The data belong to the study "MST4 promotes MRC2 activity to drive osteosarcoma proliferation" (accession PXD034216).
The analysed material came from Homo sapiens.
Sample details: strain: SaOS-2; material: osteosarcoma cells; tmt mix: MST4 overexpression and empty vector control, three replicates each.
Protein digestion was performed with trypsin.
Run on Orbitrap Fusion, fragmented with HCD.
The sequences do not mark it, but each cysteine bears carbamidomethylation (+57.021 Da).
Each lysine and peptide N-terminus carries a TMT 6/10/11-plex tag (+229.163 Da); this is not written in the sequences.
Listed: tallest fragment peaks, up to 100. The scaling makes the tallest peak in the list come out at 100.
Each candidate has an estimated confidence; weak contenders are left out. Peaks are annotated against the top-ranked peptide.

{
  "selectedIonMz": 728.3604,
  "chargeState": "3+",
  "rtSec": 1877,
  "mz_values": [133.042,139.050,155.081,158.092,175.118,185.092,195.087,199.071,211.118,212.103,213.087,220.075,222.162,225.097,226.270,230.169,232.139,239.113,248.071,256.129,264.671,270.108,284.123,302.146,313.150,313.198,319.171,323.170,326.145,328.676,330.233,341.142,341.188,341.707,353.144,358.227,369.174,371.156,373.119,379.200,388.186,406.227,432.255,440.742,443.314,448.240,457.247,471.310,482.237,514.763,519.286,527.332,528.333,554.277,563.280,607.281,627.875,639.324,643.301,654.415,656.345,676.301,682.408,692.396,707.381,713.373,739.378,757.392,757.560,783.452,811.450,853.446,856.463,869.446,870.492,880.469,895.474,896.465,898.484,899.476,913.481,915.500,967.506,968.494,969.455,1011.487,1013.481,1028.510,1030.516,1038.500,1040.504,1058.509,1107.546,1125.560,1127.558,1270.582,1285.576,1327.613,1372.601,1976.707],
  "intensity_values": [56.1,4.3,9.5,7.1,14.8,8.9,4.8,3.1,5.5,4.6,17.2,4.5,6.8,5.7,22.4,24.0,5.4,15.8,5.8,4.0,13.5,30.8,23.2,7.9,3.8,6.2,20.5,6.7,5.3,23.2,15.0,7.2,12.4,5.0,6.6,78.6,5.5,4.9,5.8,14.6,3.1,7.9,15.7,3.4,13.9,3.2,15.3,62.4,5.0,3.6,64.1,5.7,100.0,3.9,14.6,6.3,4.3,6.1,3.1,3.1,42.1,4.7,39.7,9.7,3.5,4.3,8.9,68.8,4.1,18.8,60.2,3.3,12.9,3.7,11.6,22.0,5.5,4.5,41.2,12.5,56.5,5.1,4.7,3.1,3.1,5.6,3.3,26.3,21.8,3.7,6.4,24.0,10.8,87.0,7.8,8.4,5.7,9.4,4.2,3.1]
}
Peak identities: [(175.118, "y1"), (232.139, "y2"), (319.171, "y3"), (432.255, "y4"), (519.286, "y5"), (656.345, "y6"), (328.676, "y6²⁺"), (757.392, "y7"), (379.200, "y7²⁺"), (856.463, "y8"), (913.481, "y9"), (457.247, "y9²⁺"), (1028.510, "y10"), (514.763, "y10²⁺"), (1125.560, "y11"), (563.280, "y11²⁺"), (643.301, "y12²⁺"), (358.227, "b1"), (471.310, "b2"), (528.333, "b3"), (682.408, "b5"), (811.450, "b6"), (898.484, "b7"), (1058.509, "b8"), (1270.582, "b10"), (1327.613, "b11"), (158.092, "y1-NH3"), (302.146, "y3-NH3"), (639.324, "y6-NH3"), (739.378, "y7-H2O"), (895.474, "y9-H2O"), (896.465, "y9-NH3"), (448.240, "y9-H2O²⁺"), (1011.487, "y10-NH3"), (1107.546, "y11-H2O"), (554.277, "y11-H2O²⁺"), (880.469, "b7-H2O"), (1040.504, "b8-H2O"), (330.233, "a1"), (443.314, "a2"), (654.415, "a5"), (783.452, "a6"), (1030.516, "a8"), (155.081, "int. GP"), (185.092, "int. PD-CO"), (211.118, "int. TH-CO"), (212.103, "int. GPG"), (213.087, "int. PD"), (220.075, "int. SC-CO"), (225.097, "int. HS"), (239.113, "int. TH"), (248.071, "int. SC"), (270.108, "int. PDG"), (284.123, "int. PGE"), (326.145, "int. THS"), (341.142, "int. GPGE"), (369.174, "int. PDGV"), (371.156, "int. PGES"), (373.119, "int. CPD"), (607.281, "int. PDGVTH"), (133.042, "immonium C(cam)"), (230.169, "tag ion")]
Best candidate: QIGPGESCPDGVTHSISGR
Posterior probability: 0.99
Error: -2.1 ppm; Intensity explained: 85%; Backbone bonds with an ion: 17 of 18; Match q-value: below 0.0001; Species: Homo sapiens; Order not shown by the fragments: P4-G5